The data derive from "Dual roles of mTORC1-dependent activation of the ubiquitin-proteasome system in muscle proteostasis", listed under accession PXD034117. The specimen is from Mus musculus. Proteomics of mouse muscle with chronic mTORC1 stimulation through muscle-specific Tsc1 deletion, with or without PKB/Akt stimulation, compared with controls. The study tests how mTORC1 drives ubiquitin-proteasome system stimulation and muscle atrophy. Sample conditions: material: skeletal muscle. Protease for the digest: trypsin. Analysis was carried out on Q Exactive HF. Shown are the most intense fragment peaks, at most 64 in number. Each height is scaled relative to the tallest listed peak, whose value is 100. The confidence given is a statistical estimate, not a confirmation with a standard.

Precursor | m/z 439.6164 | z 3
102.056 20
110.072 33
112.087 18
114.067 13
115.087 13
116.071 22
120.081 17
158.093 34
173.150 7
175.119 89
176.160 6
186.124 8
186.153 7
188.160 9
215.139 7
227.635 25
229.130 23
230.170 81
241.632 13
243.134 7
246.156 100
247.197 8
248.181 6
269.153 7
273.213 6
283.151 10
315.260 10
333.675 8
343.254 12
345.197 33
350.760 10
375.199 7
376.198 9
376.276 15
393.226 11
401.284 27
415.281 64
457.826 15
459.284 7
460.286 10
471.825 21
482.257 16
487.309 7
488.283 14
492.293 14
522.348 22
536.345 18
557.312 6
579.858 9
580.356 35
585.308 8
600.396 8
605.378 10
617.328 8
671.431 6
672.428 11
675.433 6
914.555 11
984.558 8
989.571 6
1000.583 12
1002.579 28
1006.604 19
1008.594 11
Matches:
1. (tmt)-IK(tmt)ELQ(deam)AR	0.50
2. (tmt)-LK(tmt)ELQ(deam)AR	0.50
The I/L forms fit the peaks equally well.
Observed mass: 1315.827 Da
Fragment annotation (best match): y1 175.119, y2 246.156, y3 375.199, y4 488.283, y5 617.328, b1 343.254, b2^2 350.760, b3^2 415.281, b4^2 471.825, b5^2 536.345, y1-NH3 158.093, y2-NH3 229.130, a1 315.260, int K(tmt)EL 600.396, imm. E 102.056, imm. R-NH3 112.087, tag ion 230.170